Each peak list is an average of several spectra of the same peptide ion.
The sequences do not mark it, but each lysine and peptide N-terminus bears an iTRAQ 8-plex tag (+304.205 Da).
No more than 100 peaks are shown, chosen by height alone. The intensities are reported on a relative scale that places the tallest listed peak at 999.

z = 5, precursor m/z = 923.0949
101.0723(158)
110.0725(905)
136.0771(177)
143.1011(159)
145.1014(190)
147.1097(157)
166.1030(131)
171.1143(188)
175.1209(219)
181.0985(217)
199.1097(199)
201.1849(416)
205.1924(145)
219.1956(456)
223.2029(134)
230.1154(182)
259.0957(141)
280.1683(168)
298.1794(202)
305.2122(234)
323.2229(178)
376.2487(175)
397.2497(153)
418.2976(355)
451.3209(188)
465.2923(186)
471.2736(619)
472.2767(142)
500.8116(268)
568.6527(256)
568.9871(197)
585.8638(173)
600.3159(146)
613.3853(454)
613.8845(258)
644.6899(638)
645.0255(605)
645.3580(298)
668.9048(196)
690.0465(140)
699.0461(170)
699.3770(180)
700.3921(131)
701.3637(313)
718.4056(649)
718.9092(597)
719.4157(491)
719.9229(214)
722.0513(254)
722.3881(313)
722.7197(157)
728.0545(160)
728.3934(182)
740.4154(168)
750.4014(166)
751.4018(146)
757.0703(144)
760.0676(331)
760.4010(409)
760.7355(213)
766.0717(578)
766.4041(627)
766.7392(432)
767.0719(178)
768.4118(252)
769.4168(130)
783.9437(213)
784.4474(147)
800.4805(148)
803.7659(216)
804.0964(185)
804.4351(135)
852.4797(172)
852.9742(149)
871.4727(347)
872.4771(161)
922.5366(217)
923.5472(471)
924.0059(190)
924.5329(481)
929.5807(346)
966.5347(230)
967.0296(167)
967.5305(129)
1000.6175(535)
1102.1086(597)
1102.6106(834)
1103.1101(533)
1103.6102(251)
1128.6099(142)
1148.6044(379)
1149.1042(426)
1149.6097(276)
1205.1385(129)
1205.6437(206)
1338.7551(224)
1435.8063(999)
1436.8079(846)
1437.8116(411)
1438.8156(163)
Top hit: LFNNKPDEHLDYSNIPTVVFSHPPIGTVGLTEPQAR
Estimated probability: 99%
PTMs: only the fixed ones
Calculated mass: 4610.4383 Da
Intensity explained: 70%
Bond coverage: 17 of 35
Organism: Escherichia coli
Order not shown by the fragments: F2-K5, P6-E8, L10-D11, P16-H22, P24-I25, G26-V28, G29-L30, P33-A35
Matched peaks:
175.1209 y1
471.2736 y4
600.3159 y5
701.3637 y6
871.4727 y8
1128.6099 y11
1338.7551 y13
1435.8063 y14
718.4056 y14^2
1102.1086 y21^2
418.2976 b1
613.3853 b5^2
783.9437 b8^2
852.4797 b9^2
568.6527 b9^3
966.5347 b11^2
644.6899 b11^3
699.0461 b12^3
728.0545 b13^3
1148.6044 b14^2
766.0717 b14^3
1205.1385 b15^2
803.7659 b15^3
171.1143 internal IG
181.0985 internal PT-18
199.1097 internal PT
280.1683 internal PTV-18
298.1794 internal PTV
397.2497 internal PTVV
101.0723 immonium Q
110.0725 immonium H
136.0771 immonium Y
305.2122 cleaved tag
472.2767 y4+i
568.9871 b9^3+i
613.8845 b5^2+i
645.0255 b11^3+i
645.3580 b11^3+2i
699.3770 b12^3+i
718.9092 y14^2+i
719.4157 y14^2+2i
719.9229 y14^2+3i
728.3934 b13^3+i
766.4041 b14^3+i
766.7392 b14^3+2i
767.0719 b14^3+3i
784.4474 b8^2+i
804.0964 b15^3+i
804.4351 b15^3+2i
852.9742 b9^2+i
872.4771 y8+i
967.0296 b11^2+i
967.5305 b11^2+2i
1102.6106 y21^2+i
1103.1101 y21^2+2i
1103.6102 y21^2+3i
1149.1042 b14^2+i
1149.6097 b14^2+2i
1205.6437 b15^2+i
1436.8079 y14+i
1437.8116 y14+2i
1438.8156 y14+3i

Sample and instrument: organism=Escherichia coli. Peptide fragmentation: HCD.